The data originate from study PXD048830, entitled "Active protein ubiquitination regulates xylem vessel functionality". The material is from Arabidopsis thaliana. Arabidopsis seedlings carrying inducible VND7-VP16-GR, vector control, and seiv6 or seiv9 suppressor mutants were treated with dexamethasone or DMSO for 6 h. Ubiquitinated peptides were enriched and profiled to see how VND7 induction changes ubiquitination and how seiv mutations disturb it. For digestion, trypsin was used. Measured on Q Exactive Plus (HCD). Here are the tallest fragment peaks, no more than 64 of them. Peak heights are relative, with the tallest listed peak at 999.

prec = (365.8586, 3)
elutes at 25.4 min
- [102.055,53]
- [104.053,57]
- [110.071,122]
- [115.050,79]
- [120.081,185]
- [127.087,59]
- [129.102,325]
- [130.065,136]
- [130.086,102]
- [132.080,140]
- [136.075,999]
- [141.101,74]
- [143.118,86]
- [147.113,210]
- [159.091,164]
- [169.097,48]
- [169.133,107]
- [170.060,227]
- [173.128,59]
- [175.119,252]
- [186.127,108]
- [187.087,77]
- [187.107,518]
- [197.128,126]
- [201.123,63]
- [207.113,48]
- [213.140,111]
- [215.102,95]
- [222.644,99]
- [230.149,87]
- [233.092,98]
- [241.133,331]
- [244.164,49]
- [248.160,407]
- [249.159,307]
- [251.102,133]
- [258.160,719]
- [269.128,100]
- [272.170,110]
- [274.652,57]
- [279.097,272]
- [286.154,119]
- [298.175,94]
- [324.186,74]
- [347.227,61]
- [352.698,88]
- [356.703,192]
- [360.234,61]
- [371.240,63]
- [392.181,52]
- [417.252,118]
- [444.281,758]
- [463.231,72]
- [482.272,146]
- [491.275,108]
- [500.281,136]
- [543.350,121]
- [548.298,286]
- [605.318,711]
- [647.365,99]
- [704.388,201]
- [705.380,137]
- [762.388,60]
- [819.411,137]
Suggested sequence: IYDVGMK[+114.0429]R
ID confidence: 0.99
Alternatives: none
Modified residues: a diglycine remnant of ubiquitin on K7 | Molecular formula: C47H78N14O14S | Backbone bonds with an ion: 6 of 7 | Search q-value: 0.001 | Measured neutral mass: 1094.554 Da | Order not fixed by the main ion series: I1-Y2
Fragment annotation: 104.053 -> M immonium; 136.075 -> Y immonium; 175.119 -> y1; 249.159 -> a2; 274.652 -> y3++; 352.698 -> y5++; 392.181 -> b3; 417.252 -> y2; 548.298 -> y3; 605.318 -> y4; 704.388 -> y5; 819.411 -> y6